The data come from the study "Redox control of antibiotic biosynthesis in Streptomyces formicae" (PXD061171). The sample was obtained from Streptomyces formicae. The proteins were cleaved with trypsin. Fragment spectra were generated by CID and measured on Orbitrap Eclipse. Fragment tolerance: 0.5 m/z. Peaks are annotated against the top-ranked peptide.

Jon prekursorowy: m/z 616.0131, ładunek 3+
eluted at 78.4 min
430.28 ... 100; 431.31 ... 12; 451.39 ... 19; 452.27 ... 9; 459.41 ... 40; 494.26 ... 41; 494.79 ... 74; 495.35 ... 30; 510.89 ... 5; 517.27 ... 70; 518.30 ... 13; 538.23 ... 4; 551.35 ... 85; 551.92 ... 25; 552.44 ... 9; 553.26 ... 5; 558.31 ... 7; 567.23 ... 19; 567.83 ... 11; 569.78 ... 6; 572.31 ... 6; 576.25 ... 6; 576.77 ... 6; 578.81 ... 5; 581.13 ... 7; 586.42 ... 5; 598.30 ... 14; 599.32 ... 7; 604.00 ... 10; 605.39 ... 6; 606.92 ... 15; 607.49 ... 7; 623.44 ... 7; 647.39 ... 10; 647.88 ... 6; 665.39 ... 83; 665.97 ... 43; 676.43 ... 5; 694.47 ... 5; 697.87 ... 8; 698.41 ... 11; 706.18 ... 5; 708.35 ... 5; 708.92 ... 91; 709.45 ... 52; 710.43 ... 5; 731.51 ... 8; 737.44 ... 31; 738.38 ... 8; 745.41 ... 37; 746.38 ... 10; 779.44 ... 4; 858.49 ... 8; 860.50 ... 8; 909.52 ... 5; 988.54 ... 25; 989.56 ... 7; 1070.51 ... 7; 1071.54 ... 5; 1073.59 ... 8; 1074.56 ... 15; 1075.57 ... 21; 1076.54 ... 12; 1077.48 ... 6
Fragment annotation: 430.28 = y4 | 517.27 = y5 +S | 745.41 = y7 +EV | 858.49 = y8 +I | 494.26 = y10++ +GA | 558.31 = y11++ +E | 731.51 = b4 | 860.50 = b5 +E | 988.54 = b7 +GA | 494.79 = b7++ | 551.35 = b8++ +I | 665.39 = b10++ +EV | 708.92 = b11++ +S | 598.30 = y6-H2O | 431.31 = y4 M+1 | 518.30 = y5 M+1 | 746.38 = y7 M+1 | 989.56 = b7 M+1
Match: [TMTpro]-AEIIEGAIEVSPTGR (90%)
PTMs: a TMTpro tag on the N-terminus; Molecular formula: C74[13C]7H137N19[15N]2O27; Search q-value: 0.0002; Species: Streptomyces formicae; Precursor neutral mass: 1845.017 Da